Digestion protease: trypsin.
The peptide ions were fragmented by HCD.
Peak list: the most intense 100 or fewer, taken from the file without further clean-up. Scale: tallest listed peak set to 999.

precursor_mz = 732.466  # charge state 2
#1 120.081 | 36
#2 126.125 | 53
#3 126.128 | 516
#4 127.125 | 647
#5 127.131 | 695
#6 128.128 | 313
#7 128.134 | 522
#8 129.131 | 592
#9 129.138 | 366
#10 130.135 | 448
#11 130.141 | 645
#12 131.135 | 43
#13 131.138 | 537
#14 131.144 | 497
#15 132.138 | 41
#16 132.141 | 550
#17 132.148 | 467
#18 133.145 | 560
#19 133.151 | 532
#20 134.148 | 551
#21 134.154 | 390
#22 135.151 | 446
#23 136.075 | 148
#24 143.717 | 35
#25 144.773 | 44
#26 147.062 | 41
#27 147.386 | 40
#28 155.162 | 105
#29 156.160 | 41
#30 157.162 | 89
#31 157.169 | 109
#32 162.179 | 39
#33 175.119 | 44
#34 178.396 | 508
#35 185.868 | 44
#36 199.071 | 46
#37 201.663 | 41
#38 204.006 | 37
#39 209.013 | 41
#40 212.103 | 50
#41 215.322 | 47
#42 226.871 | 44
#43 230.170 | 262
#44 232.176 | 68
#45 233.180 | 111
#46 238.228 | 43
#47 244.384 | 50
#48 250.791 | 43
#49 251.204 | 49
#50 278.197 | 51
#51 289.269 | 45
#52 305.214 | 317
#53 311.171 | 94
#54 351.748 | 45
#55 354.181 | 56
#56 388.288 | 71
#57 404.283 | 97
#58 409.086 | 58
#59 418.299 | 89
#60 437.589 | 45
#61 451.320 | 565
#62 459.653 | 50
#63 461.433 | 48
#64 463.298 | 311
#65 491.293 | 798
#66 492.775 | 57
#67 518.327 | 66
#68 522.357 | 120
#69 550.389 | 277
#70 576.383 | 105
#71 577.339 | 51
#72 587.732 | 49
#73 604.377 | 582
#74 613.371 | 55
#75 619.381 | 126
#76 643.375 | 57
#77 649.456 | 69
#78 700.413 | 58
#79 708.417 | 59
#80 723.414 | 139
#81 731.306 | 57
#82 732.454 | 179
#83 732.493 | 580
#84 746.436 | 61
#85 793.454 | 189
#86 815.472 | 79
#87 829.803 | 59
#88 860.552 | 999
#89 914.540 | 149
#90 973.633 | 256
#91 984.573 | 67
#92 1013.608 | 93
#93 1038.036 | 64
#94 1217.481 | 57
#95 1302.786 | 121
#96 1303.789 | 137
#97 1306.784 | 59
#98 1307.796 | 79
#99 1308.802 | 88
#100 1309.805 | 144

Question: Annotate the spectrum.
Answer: reporter (126.125); reporter (126.128); reporter (127.125); reporter (127.131); reporter (128.128); reporter (128.134); reporter (129.131); reporter (129.138); reporter (130.135); reporter (130.141); reporter (131.135); reporter (131.138); reporter (131.144); reporter (132.138); reporter (132.141); reporter (132.148); reporter (133.145); reporter (133.151); reporter (134.148); reporter (134.154); reporter (135.151); int. PN (212.103); cleaved tag (305.214); int. PNV (311.171); y1 (451.320); a1 (463.298); b1 (491.293); y2 (550.389); a2 (576.383); b2 (604.377); y3 (649.456); b4 (815.472); y5 (860.552); b5 (914.540); y6 (973.633); b6 (1013.608)

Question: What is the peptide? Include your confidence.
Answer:
#1 (tmtpro)-WLPNVVK(tmtpro) [fairly confident]

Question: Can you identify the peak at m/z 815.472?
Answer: mz=815.472; ion=b4; description=the first 4 residues (WLPN), charge 1+